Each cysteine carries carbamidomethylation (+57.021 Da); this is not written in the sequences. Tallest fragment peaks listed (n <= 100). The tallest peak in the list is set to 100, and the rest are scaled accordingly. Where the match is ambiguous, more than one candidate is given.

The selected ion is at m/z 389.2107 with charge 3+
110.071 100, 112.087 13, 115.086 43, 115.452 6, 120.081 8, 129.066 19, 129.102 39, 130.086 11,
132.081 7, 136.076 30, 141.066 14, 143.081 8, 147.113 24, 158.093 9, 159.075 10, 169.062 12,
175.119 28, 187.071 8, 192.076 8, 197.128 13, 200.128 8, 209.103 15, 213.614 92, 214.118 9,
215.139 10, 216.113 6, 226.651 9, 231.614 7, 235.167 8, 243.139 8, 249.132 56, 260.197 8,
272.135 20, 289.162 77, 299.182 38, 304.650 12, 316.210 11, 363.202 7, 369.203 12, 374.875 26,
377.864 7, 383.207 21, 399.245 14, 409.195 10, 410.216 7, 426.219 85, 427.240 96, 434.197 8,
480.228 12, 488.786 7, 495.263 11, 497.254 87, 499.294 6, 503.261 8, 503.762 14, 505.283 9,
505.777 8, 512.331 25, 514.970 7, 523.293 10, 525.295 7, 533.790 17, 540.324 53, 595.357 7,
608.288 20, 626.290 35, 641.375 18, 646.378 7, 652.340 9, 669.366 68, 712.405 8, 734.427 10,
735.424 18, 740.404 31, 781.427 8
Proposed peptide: [Carbamyl]-VRQLEAHNR
Confidence in the match: 0.90
Monoisotopic mass: 1164.6112 Da
Matched intensity: 68%
Backbone bonds with an ion: 8 of 8
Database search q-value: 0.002
Stretches of unproven order: none
Annotated peaks: imm H = 110.071; b3 = 427.240; y3 2+ = 213.614; y4 = 497.254; y3 = 426.219; y2 = 289.162; b5 = 669.366; y4 2+ = 249.132; b4 = 540.324; a1 = 115.086; b2 = 299.182; b6 = 740.404; y1 = 175.119; a4 = 512.331; prec-H2O 3+ = 383.207; y5-H2O = 608.288; y2-NH3 = 272.135; a5 = 641.375; int(AH) = 209.103; y8-NH3 2+ = 503.762; a3 = 399.245; imm R-NH3 = 112.087; y5-H2O 2+ = 304.650; y4-NH3 = 480.228; y3-NH3 = 409.195; b4-NH3 = 523.293; y1-NH3 = 158.093; b5-NH3 = 652.340; a6 = 712.405; b1 = 143.081; b3-NH3 = 410.216

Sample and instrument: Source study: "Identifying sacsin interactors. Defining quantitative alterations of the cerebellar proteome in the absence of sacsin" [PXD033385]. The study covers Homo sapiens and Mus musculus. The proteins were cleaved with trypsin. MS/MS fragmentation: HCD.